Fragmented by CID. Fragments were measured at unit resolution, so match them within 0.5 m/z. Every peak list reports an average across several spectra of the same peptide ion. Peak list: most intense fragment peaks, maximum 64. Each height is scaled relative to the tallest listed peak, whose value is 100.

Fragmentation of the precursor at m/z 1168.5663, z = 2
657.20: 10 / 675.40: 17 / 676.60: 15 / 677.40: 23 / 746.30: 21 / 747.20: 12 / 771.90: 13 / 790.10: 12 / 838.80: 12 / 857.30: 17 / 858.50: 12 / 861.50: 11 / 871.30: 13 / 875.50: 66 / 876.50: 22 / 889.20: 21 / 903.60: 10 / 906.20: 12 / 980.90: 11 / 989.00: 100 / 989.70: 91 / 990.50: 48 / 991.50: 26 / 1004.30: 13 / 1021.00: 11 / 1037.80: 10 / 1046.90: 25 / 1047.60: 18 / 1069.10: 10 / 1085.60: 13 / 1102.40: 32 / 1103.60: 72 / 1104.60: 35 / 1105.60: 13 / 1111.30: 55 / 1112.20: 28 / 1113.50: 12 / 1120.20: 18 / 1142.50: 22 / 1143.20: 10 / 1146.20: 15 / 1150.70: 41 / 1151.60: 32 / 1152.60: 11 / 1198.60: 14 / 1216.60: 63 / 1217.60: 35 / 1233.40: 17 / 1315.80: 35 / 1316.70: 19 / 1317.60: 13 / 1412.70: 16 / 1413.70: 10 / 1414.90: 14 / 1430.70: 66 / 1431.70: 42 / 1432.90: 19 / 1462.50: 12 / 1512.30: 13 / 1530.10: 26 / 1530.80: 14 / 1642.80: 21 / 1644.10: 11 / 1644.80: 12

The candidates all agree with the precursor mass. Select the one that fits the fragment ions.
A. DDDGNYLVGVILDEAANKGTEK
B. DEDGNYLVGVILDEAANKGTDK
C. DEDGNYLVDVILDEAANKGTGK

C.

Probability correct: 99%
Identified fragments: 675.40 y7; 746.30 y8; 747.20 y8 13C; 875.50 y9; 876.50 y9 13C; 903.60 y17^2+; 906.20 b8; 989.00 y19^2+; 1004.30 b9-NH3; 1085.60 y11-H2O; 1102.40 b10-H2O; 1103.60 y11; 1104.60 y11 13C; 1111.30 y21^2+; 1216.60 y12; 1217.60 y12 13C; 1233.40 b11; 1315.80 y13; 1316.70 y13 13C; 1430.70 y14; 1431.70 y14 13C; 1642.80 y16; 1644.80 b15-NH3